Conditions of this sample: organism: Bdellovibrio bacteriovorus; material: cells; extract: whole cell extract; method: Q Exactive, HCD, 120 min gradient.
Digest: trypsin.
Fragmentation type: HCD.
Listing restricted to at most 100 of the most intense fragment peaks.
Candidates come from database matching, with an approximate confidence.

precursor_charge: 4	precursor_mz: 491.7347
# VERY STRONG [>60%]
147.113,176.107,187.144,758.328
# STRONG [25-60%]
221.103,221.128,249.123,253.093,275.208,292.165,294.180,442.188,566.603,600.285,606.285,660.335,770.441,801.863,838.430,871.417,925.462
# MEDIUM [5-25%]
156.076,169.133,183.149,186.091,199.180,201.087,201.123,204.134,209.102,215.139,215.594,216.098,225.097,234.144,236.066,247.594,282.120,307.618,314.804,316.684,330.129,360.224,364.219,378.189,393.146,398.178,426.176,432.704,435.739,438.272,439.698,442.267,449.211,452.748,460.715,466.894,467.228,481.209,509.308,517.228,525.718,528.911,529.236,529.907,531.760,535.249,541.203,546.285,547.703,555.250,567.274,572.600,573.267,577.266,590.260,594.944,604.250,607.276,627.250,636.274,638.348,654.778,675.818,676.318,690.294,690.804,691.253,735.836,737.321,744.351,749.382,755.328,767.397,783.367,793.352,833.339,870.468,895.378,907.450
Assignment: FTIDHSSNHSAEEAYKK - secure
PTMs: none | Chemical formula: C85H126N24O30 | Error: +1.3 ppm | Intensity explained: 34% | Cleavages seen: 14 of 16 | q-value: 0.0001 | Protein: Polyhydroxyalkanoic acid system protein (Bd3312, Q6MI58) | Protein positions: 4-20 | Neutral mass: 1962.910 Da
Marked peaks:
147.113: y1
221.128: a2
249.123: b2
275.208: y2
330.129: internal AEE
426.176: internal HSSN
438.272: y3
467.228: internal TIDH
509.308: y4
531.760: y9^2
572.600: y15^3
590.260: b11-18^2
606.285: y16^3
638.348: y5
654.778: b12-18^2
675.818: y12^2
676.318: y12^2 iso1
735.836: y13-17^2
744.351: y13^2
749.382: y6-18
755.328: b14-17^2
767.397: y6
793.352: y14-17^2
801.863: y14^2
838.430: y7
907.450: y8-18
925.462: y8